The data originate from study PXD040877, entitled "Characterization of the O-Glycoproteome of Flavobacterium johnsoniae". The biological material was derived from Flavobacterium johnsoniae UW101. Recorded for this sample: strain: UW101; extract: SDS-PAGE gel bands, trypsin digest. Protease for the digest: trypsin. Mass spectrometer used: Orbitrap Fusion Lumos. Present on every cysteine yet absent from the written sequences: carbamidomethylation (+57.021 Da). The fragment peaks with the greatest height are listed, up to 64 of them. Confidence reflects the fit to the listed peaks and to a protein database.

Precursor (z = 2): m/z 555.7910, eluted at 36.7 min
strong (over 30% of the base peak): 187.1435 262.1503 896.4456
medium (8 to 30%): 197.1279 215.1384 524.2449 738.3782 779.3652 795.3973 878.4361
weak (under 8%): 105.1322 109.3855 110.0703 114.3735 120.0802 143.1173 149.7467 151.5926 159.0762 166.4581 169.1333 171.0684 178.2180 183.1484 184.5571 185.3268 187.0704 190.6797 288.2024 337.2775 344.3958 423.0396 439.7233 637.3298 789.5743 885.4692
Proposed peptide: TLTGTIFDSR
Conf.: 0.99
Other possibilities: none in contention
Modifications: none | Chemical formula: C48H79N13O17 | Calculated monoisotopic mass: 1109.5717 Da | Precursor mass error: -3.8 ppm | Explained intensity: 76% | Bonds covered: 6 of 9 | Neutral mass: 1109.567 Da
Ions assigned: F immonium 120.0802 | int. TG 159.0762 | a2 187.1435 | b2-H2O 197.1279 | b2 215.1384 | y2 262.1503 | y8-H2O^2 439.7233 | y4 524.2449 | y5 637.3298 | y6 738.3782 | y7 795.3973 | y8-H2O 878.4361 | y8 896.4456